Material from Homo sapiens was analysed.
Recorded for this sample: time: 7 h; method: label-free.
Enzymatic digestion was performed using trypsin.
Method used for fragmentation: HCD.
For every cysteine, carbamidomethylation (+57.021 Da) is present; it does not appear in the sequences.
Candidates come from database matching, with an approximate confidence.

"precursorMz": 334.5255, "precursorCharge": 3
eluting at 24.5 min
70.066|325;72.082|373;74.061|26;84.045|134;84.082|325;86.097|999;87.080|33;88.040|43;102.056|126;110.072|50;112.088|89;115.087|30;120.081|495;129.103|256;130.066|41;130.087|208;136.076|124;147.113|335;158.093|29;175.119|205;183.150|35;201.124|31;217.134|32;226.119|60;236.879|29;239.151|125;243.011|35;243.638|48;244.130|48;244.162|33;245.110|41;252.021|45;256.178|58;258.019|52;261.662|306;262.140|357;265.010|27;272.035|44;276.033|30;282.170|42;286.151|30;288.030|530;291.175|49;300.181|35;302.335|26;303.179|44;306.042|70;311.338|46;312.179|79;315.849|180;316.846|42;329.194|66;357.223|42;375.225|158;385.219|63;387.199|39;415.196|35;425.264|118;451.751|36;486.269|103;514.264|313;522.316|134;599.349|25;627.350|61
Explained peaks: 86.097 (Imm-L/I) | 72.082 (Imm-V) | 262.140 (y2) | 147.113 (y1) | 84.082 (Imm-K-NH3) | 514.264 (b4) | 129.103 (y1-H2O) | 130.087 (y1-NH3) | 375.225 (y3) | 84.045 (Imm-E-H2O) | 102.056 (Imm-E) | 239.151 (b2-NH3) | 486.269 (a4) | 112.088 (Imm-R-NH3) | 385.219 (b3) | 627.350 (b5) | 256.178 (b2) | 244.130 (y2-H2O) | 88.040 (Imm-D) | 357.223 (a3) | 245.110 (y2-NH3) | 451.751 (y7(2+)) | 415.196 (int(REE)) | 286.151 (int(RE)) | 74.061 (y1(2+)) | 599.349 (y5-H2O)
First choice: VREELIDK
ID confidence: 99%
PTMs: none | Formula: C43H76N12O15 | Monoisotopic mass: 1000.5553 Da | Share of listed intensity explained: 55%